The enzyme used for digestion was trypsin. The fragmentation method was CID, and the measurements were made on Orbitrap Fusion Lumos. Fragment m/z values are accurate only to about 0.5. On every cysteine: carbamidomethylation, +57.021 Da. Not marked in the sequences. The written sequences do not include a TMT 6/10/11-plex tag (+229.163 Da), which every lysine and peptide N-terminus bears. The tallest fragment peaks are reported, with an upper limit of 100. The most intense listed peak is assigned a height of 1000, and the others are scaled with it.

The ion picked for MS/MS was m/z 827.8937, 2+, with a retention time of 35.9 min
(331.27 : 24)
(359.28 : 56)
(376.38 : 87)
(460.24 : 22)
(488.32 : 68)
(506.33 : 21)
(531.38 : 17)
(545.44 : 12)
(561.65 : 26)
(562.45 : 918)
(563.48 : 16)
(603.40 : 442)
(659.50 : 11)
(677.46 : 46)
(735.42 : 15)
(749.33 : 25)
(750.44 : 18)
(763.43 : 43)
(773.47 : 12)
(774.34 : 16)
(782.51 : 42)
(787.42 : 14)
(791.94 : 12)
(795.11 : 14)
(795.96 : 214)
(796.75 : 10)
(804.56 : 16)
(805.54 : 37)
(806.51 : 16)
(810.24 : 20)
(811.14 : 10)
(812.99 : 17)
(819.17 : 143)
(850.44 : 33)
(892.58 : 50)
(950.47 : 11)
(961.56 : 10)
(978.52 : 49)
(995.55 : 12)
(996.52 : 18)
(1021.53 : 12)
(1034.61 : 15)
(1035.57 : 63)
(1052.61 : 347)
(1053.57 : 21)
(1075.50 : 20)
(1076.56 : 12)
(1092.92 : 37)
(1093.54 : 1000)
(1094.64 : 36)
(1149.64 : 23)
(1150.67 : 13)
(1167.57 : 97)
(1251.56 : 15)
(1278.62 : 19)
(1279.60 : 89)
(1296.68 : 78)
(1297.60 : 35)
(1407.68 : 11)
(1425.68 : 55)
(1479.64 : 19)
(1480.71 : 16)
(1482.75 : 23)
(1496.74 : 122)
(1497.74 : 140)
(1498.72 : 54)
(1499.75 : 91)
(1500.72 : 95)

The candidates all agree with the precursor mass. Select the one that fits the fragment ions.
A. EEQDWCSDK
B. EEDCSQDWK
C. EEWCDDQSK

Answer: B, EEDCSQDWK. For the b and y ions, the match counts are 6 for A, 16 for B and 6 for C.

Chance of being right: 99%
Matched peaks:
331.27: a1
359.28: b1
376.38: y1
460.24: a2
488.32: b2
562.45: y2
563.48: y2 M+1
603.40: b3
677.46: y3
763.43: b4
805.54: y4
806.51: y4 M+1
819.17: precursor-H2O^2+
850.44: b5
892.58: y5
978.52: b6
1035.57: y6-NH3
1052.61: y6
1053.57: y6 M+1
1075.50: b7-H2O
1093.54: b7
1094.64: b7 M+1
1149.64: y7-H2O
1167.57: y7
1279.60: b8
1296.68: y8
1297.60: y8 M+1